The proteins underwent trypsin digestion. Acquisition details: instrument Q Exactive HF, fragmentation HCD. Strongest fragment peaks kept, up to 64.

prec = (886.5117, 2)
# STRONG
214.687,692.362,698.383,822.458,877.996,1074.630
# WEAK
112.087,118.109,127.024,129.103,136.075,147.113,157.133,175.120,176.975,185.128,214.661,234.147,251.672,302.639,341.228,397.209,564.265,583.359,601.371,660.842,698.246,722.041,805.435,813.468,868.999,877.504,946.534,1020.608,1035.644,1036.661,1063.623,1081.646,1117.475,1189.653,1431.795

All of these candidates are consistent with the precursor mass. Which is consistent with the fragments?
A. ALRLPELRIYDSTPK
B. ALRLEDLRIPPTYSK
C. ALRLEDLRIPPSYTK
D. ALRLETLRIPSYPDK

Select B (ALRLEDLRIPPTYSK). Matches (b and y ions) = 5 for A, 13 for B, 11 for C and 7 for D.

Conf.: very strong
Ions assigned: 112.087 immonium R-NH3 | 129.103 y1-H2O | 136.075 immonium Y | 147.113 y1 | 157.133 a2 | 185.128 b2 | 234.147 y2 | 341.228 b3 | 397.209 y3 | 583.359 b5 | 692.362 y6 | 698.383 b6 | 805.435 y7 | 813.468 b14++ | 877.504 prec-H2O++ | 877.996 prec-NH3++ | 1063.623 b9-NH3 | 1074.630 y9 | 1189.653 y10 | 1431.795 y12